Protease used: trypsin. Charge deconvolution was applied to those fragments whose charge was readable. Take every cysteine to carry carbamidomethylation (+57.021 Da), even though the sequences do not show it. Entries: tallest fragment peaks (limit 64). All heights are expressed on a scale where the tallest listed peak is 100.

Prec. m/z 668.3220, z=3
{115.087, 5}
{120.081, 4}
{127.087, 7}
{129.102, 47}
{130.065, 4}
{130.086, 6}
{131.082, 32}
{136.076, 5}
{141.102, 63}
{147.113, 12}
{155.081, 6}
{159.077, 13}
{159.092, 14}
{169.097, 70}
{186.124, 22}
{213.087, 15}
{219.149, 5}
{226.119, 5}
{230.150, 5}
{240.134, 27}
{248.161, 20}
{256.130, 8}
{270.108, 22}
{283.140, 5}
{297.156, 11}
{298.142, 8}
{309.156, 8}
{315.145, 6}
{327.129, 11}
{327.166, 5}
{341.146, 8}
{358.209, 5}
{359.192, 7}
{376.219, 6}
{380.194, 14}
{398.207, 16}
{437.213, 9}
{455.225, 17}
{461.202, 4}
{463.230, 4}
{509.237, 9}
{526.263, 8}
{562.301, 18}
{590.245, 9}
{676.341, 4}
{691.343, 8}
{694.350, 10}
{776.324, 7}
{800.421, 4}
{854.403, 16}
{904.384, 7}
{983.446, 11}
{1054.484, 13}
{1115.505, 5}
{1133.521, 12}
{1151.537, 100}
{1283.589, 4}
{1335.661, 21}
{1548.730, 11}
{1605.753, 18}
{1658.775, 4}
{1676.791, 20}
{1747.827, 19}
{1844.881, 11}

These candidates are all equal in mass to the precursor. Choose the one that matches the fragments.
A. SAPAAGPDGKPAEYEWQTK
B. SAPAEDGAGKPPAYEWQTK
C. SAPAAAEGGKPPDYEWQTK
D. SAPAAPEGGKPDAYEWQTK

Choice A (SAPAAGPDGKPAEYEWQTK). b and y ions matched to peaks: 19 for A, 13 for B, 14 for C and 15 for D.

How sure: 0.99
Peaks accounted for: y1 at 147.113; y2 at 248.161; y3 at 376.219; y4 at 562.301; y5 at 691.343; y6 at 854.403; y7 at 983.446; y8 at 1054.484; y9 at 1151.537; y13 at 1548.730; y14 at 1605.753; y15 at 1676.791; y16 at 1747.827; y17 at 1844.881; b2 at 159.077; b3 at 256.130; b4 at 327.166; b5 at 398.207; b6 at 455.225; y1-H2O at 129.102; y1-NH3 at 130.086; y2-H2O at 230.150; y3-H2O at 358.209; y3-NH3 at 359.192; y9-H2O at 1133.521; y15-H2O at 1658.775; b4-H2O at 309.156; b5-H2O at 380.194; b6-H2O at 437.213; a2 at 131.082; internal-GP-CO at 127.087; internal-AP-CO at 141.102; internal-GP at 155.081; internal-AP at 169.097; internal-GK at 186.124; internal-PD at 213.087; internal-AGP at 226.119; internal-APA at 240.134; internal-GPD at 270.108; internal-PAAG at 297.156; internal-PAE at 298.142; internal-WQ at 315.145; internal-GPDG at 327.129; internal-AGPD at 341.146; internal-PAEY at 461.202; internal-PAAGPD at 509.237; internal-PAEYE at 590.245; internal-PAEYEW at 776.324; immonium Y at 136.076; immonium W at 159.092